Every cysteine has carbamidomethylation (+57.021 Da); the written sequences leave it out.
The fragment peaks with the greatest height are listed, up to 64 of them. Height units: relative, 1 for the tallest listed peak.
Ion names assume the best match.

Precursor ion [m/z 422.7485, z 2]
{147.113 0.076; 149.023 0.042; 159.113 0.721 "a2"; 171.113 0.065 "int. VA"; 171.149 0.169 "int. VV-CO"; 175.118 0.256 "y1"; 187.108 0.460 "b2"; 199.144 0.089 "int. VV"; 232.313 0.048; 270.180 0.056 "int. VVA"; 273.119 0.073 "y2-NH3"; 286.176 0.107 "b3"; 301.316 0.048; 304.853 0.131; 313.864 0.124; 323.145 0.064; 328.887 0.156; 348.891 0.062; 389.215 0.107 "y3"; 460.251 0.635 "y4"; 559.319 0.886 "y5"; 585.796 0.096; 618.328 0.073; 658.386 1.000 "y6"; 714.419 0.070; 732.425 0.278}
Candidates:
1. SVVVAVDR, probability 0.98
Share of listed intensity explained: 78%; Cleavages seen: 5 of 7; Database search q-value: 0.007; Order taken from the database: S1-V2, V6-D7

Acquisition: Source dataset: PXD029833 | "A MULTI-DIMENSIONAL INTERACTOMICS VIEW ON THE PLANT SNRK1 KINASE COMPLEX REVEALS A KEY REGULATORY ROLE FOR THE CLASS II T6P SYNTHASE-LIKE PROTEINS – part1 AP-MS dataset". Organism of origin: Arabidopsis thaliana. The sample was digested using trypsin.